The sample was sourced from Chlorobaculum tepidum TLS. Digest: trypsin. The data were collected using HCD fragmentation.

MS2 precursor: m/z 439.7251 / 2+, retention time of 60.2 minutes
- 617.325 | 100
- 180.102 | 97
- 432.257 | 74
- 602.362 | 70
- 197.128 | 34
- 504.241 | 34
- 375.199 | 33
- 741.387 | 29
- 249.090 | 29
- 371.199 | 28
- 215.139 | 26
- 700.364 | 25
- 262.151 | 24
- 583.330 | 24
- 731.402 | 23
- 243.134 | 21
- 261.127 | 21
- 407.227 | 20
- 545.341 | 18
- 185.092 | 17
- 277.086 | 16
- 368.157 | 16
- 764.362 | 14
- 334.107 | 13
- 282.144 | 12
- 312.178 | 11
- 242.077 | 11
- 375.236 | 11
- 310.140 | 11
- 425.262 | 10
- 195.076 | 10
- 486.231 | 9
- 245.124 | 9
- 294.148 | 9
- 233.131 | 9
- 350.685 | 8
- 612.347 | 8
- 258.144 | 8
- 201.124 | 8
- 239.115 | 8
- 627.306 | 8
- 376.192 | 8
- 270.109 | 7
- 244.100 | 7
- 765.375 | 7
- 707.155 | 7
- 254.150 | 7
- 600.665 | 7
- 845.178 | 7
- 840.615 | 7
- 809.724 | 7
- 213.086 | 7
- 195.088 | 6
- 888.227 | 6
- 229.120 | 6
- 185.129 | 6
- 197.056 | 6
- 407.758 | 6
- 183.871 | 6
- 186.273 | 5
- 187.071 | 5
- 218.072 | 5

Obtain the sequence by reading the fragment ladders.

A neutral mass of 877.436 Da follows from the precursor at m/z 439.7251 with charge 2+.

y ladder from the C-terminus, baseline water + proton = 19.018:
y2 262.151: +243.133 = perhaps D + K, or R + S (order unknown)
y3 375.236: +113.085 = L/I
y4 432.257: +57.021 = G
y5 545.341: +113.084 = L/I
y6 602.362: +57.021 = G
y7 731.402: +129.040 = E
Difference between MH+ and the last y ion: 147.04 = M(+15.99)

Start at 1.007 (a proton) and follow the b series from the N-terminus:
b2 277.086: +276.079 = perhaps E + M(+15.99) (order unknown)
b3 334.107: +57.021 = G

The steps fix M[Oxidation]EGLGL{243.133}, where a mass stands for residues that they leave open. Each L may be isoleucine.

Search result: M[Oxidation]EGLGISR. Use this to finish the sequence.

- SR: calculated 243.133, observed 243.133
Total: 877.433 Da calculated, 877.436 Da from the precursor.

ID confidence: very high
Fragment assignments:
213.086: b2-CH4SO
245.124: y2-NH3
249.090: a2
258.144: int. GIS
262.151: y2
270.109: b3-CH4SO
277.086: b2
334.107: b3
375.236: y3
432.257: y4
545.341: y5
602.362: y6
731.402: y7
Looks chimeric with: LM[Oxidation]LEAER/2 at m/z 439.23, with b2 261.127, y3 375.199, y4 504.241, y5 617.325, y6 764.362